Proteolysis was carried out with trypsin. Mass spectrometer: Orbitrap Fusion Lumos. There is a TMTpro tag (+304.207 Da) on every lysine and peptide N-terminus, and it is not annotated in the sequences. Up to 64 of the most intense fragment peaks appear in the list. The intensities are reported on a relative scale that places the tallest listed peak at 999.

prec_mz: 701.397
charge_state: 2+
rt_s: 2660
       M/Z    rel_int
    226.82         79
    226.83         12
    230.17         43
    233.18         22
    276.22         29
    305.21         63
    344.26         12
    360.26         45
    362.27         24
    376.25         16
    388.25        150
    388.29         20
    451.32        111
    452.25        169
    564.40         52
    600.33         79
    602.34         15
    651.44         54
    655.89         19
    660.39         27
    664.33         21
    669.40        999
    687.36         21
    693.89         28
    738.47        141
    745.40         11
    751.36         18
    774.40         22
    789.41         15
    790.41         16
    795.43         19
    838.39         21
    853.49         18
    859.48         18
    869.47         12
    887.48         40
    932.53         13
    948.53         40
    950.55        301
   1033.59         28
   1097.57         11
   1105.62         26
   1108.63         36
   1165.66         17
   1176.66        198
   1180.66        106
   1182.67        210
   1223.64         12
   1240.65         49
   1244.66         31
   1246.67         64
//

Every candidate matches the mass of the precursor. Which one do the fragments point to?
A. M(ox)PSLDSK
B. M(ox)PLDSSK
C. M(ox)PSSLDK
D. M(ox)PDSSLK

D (M(ox)PDSSLK). Matched b and y fragment ions: 4 for A, 4 for B, 4 for C and 10 for D.

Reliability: 0.99
Interpreted peaks: whole tag = 305.21, y1 = 451.32, b1 = 452.25, y2 = 564.40, b3-CH4SO = 600.33, y3 = 651.44, b3 = 664.33, precursor-CH4SO++ = 669.40, b4-CH4SO = 687.36, y4 = 738.47, b4 = 751.36, b5-CH4SO = 774.40, b5 = 838.39, y5 = 853.49, b6-CH4SO = 887.48, y6-H2O = 932.53, y6 = 950.55